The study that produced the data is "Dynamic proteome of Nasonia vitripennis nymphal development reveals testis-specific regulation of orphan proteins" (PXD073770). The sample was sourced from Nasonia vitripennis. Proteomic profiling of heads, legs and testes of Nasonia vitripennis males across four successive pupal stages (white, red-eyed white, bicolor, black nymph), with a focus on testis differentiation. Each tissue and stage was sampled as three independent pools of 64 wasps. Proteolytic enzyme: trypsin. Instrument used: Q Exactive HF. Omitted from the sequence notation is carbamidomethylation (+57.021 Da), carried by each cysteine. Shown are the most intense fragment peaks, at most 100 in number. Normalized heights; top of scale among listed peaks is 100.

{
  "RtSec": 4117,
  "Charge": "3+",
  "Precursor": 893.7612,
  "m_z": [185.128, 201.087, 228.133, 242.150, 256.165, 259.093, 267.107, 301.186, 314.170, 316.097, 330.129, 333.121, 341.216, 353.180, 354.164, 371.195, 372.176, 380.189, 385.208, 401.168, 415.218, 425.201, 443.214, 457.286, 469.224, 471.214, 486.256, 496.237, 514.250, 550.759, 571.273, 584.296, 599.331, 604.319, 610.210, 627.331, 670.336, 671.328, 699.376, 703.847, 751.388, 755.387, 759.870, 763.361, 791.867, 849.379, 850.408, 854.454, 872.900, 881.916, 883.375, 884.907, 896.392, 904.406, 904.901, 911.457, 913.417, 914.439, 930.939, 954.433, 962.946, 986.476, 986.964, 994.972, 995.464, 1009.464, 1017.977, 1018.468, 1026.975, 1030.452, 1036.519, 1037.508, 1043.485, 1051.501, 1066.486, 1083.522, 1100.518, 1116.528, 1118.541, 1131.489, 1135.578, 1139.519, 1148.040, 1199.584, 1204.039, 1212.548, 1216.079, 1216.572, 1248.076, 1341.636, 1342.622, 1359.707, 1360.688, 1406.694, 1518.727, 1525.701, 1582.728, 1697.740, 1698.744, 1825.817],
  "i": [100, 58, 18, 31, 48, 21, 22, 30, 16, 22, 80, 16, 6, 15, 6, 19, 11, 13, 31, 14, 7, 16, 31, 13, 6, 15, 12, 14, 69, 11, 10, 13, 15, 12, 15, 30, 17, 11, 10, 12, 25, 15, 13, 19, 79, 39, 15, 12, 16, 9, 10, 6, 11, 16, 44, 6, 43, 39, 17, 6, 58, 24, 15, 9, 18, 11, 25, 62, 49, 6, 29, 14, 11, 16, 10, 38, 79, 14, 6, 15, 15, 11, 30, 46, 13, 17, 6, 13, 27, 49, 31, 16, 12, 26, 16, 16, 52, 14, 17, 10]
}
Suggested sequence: ALAEEIQVQDGPNDVGEYFM(ox)RPGK
Estimated confidence: high
PTMs: oxidation on M20; Elemental formula: C116H179N31O40S; Backbone bonds with an ion: 18 of 23; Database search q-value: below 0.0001; Protein's organism: Nasonia vitripennis; Order not fixed by the main ion series: A1-L2, P12-D14, P22-K24
Matched peaks: 185.128: b2 | 330.129: int AEE | 1100.518: y9 | 791.867: y14++ | 514.250: b5 | 1018.468: y18-NH3++ | 962.946: y17++ | 201.087: int AE | 1582.728: y14 | 1026.975: y18++ | 256.165: b3 | 1199.584: y10 | 904.901: y16-NH3++ | 913.417: y16++ | 914.439: y7 | 849.379: y15++ | 1083.522: y19++ | 385.208: b4 | 242.150: int IQ | 443.214: int LAEE | 627.331: b6 | 1148.040: y20++ | 301.186: y3 | 1036.519: y9-CH4SO | 1248.076: y22++ | 1017.977: y18-H2O++ | 751.388: y6 | 259.093: int EE | 763.361: y13++ | 228.133: int QV | 1698.744: y15 iso1 | 930.939: y17-CH4SO++ | 1212.548: y21++ | 314.170: int LAE | 904.406: y16-H2O++ | 1525.701: y13 | 1518.727: y14-CH4SO | 755.387: b7 | 1697.740: y15 | 401.168: int DVGE | 496.237: b5-H2O | 457.286: y4 | 759.870: y14-CH4SO++ | 1204.039: y21-NH3++ | 1216.572: y22-CH4SO++ iso1 | 854.454: b8 | 604.319: y5 | 486.256: a5 | 372.176: int EEI | 550.759: y9++ | 1043.485: y8 | 1139.519: y20-NH3++ | 1825.817: y16 | 994.972: y18-CH4SO++ | 954.433: y17-NH3++ | 1216.079: y22-CH4SO++ | 354.164: int EEI-H2O | 341.216: int IQV
Probably co-isolated: QGM(ox)LPLTFANASDYDK (2+), giving 333.121: b3 | 425.201: y3 | 883.375: y8 | 1131.489: y10 | 1341.636: y12